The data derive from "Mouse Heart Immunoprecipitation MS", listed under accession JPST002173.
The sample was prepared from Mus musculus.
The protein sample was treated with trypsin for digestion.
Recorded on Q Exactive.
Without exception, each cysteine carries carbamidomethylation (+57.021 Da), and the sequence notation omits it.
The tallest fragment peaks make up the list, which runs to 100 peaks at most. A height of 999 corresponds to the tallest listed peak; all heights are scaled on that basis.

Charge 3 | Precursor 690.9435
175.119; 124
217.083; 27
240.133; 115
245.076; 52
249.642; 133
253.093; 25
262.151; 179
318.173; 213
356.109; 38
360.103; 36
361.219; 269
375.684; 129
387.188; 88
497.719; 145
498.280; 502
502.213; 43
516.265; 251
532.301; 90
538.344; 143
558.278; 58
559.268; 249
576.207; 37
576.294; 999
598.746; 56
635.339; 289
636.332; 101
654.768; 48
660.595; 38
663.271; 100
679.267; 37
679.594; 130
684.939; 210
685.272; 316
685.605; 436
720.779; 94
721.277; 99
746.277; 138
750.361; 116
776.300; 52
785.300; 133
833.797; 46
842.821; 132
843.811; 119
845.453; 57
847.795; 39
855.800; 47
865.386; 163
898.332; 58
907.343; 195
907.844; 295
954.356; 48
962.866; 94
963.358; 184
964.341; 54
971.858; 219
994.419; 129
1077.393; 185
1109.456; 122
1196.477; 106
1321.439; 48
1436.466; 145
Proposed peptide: KEEDEDESDEDDHHVSR [0.99]
PTMs: none; Calculated mass: 2069.8046 Da; Mass error: +2.0 ppm; Intensity explained: 73%; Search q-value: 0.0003; Neutral mass: 2069.809 Da; Residues whose order the peaks leave open: none
Peaks accounted for: y4 = 498.280, p-NH3³⁺ 13C = 685.605, p-NH3³⁺ = 685.272, y15²⁺ 13C = 907.844, y5 = 635.339, y3 = 361.219, y16²⁺ = 971.858, y5²⁺ = 318.173, p-H2O³⁺ = 684.939, y15²⁺ = 907.343, b9 = 1077.393, y16-NH3²⁺ = 963.358, y2 = 262.151, y7 = 865.386, b12 = 1436.466, y8²⁺ = 497.719, b6 = 746.277, y13²⁺ = 785.300, y4²⁺ = 249.642, y14²⁺ = 842.821, y6²⁺ = 375.684, y8 = 994.419, y1 = 175.119, y9 = 1109.456, y6 = 750.361, b2-H2O = 240.133, y10 = 1196.477, y5 13C = 636.332, y11²⁺ = 663.271, y12²⁺ 13C = 721.277, y16-H2O²⁺ = 962.866, y12²⁺ = 720.779, b3 = 387.188, y15-H2O²⁺ = 898.332, y10²⁺ = 598.746, y13-H2O²⁺ = 776.300, ED internal = 245.076, b11 = 1321.439, y11-NH3²⁺ = 654.768, b14²⁺ = 855.800, y14-H2O²⁺ = 833.797, b4 = 502.213, DED internal = 360.103, ES internal = 217.083, DH internal = 253.093